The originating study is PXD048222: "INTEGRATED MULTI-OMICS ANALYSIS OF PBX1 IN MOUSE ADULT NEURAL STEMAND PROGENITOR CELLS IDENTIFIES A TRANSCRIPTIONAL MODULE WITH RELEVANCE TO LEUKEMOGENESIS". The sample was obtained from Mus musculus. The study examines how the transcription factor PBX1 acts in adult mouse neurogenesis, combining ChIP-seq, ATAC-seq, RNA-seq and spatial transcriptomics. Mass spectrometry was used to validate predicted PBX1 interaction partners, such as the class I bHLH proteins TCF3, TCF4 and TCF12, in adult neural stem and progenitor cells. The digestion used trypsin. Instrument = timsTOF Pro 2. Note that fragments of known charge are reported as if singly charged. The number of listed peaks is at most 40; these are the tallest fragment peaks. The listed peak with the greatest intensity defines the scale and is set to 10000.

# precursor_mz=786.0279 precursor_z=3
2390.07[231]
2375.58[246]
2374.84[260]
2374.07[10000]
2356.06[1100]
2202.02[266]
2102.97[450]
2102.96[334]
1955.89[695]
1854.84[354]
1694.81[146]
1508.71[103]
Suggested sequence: none found